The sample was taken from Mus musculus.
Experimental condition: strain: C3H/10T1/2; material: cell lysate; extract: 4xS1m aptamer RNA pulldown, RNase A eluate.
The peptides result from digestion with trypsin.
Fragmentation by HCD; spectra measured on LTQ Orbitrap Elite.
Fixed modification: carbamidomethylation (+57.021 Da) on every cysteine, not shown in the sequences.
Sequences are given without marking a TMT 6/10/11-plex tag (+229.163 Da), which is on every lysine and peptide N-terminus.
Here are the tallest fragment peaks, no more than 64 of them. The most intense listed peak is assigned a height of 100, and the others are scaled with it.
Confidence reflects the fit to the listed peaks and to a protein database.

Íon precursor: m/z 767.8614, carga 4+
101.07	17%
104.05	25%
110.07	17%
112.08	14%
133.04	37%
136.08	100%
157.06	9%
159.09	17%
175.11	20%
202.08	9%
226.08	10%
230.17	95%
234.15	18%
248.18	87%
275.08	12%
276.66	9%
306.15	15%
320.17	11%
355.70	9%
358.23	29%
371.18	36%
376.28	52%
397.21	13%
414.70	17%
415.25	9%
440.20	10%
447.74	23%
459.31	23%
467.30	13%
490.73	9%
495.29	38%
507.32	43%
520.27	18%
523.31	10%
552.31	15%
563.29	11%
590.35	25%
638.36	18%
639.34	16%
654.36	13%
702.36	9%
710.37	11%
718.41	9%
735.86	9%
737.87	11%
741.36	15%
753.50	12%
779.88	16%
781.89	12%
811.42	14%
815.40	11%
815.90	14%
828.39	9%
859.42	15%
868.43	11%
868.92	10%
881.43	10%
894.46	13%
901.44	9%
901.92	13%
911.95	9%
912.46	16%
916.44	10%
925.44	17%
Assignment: unidentified
Precursor neutral mass: 3067.416 Da